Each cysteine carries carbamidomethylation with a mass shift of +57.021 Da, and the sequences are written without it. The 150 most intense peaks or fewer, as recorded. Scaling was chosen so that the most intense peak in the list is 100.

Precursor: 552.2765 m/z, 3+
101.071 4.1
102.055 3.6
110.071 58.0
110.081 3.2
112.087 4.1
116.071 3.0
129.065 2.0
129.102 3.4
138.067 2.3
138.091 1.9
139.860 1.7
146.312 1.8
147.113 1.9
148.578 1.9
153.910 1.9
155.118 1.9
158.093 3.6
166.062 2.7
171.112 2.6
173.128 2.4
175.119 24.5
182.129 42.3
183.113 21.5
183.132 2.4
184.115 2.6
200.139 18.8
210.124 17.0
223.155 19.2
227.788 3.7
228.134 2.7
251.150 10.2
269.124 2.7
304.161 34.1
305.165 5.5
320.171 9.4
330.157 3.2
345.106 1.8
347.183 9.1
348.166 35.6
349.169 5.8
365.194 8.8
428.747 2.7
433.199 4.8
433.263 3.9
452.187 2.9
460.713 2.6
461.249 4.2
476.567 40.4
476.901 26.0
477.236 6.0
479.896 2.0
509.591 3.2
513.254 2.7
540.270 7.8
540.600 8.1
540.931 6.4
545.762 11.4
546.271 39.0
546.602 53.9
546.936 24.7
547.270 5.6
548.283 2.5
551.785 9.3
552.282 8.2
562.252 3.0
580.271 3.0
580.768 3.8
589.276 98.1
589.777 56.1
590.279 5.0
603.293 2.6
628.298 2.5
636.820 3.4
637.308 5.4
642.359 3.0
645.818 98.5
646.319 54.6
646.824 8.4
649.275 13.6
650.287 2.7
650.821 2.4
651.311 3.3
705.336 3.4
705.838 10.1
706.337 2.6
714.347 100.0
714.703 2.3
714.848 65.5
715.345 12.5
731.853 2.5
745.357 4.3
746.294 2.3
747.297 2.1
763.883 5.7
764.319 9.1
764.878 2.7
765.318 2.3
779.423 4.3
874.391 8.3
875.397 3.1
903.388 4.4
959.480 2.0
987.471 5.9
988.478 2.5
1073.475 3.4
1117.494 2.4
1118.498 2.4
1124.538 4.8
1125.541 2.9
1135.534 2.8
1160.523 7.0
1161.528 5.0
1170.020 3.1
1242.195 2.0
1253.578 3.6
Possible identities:
1. QVHISGIRDSEEER, secure
Mods: none | Molecular formula: C67H111N23O26 | Precursor error: +0.4 ppm | Bond coverage: 11 of 13 | Species: Mus musculus
Fragment assignments:
175.119,y1
304.161,y2
433.199,y3
562.252,y4
649.275,y5
460.713,y7^2
545.762,y9^2
589.276,y10^2
645.818,y11^2
714.347,y12^2
476.567,y12^3
763.883,y13^2
509.591,y13^3
228.134,b2
365.194,b3
158.093,y1-NH3
746.294,y6-H2O
903.388,y7-NH3
452.187,y7-NH3^2
1073.475,y9-NH3
1160.523,y10-NH3
580.271,y10-H2O^2
580.768,y10-NH3^2
636.820,y11-H2O^2
637.308,y11-NH3^2
705.336,y12-H2O^2
705.838,y12-NH3^2
210.124,b2-H2O
347.183,b3-H2O
348.166,b3-NH3
461.249,b4-NH3
548.283,b5-NH3
603.293,b11-NH3^2
731.853,b13-H2O^2
101.071,a1
200.139,a2
546.271,parent-H2O^3
546.602,parent-NH3^3
171.112,internal-GI
223.155,internal-HI-CO
251.150,internal-HI
102.055,E immonium
110.071,H immonium
112.087,R-NH3 immonium
305.165,y2 iso1
349.169,b3-NH3 iso1
476.901,y12^3 iso1
477.236,y12^3 iso2
546.936,parent-NH3^3 iso1
547.270,parent-NH3^3 iso2
589.777,y10^2 iso1
590.279,y10^2 iso2
646.319,y11^2 iso1
646.824,y11^2 iso2
706.337,y12-NH3^2 iso1
714.848,y12^2 iso1
715.345,y12^2 iso2
747.297,y6-H2O iso1
1161.528,y10-NH3 iso1

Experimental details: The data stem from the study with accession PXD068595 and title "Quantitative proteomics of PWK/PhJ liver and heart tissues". Biological source: Mus musculus. Study of the PWK/PhJ mouse as a model of diet-induced steatohepatitis with cardiac dysfunction. Male and female mice housed at thermoneutral or room temperature were fed chow or Western diet, and liver and heart tissues were profiled by label-free proteomics. The sample: strain: PWK/PhJ; material: heart. Enzyme used for proteolysis: trypsin. Acquisition details: instrument Orbitrap Exploris 480, fragmentation HCD.